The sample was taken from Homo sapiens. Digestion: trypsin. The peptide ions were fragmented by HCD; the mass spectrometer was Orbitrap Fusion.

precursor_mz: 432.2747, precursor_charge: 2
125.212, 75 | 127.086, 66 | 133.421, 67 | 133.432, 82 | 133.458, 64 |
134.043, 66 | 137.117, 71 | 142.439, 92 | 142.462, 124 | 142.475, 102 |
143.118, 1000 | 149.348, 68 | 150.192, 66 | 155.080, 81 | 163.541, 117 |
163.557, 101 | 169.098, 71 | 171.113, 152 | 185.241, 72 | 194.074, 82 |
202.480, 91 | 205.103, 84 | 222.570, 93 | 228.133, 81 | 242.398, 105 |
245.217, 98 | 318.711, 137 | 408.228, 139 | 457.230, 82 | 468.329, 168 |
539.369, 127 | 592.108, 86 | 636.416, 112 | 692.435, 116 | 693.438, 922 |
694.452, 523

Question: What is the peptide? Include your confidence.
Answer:
1. AVGPASILK(+8.01) (98%)

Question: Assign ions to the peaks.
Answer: 468.329 -> y(4), 539.369 -> y(5), 636.416 -> y(6), 318.711 -> y(6)^2, 693.438 -> y(7), 171.113 -> b(2), 228.133 -> b(3), 137.117 -> y(1)-18, 143.118 -> a(2), 127.086 -> GP-28 internal, 155.080 -> GP internal, 169.098 -> PA internal

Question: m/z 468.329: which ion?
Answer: m/z 468.329 is labelled y(4), which refers to the last 4 residues (SILK), charge 1+.

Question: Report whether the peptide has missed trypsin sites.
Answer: No missed sites.

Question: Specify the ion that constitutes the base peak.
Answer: The peak at m/z 143.118 is a(2): the first 2 residues (AV), charge 1+, minus CO.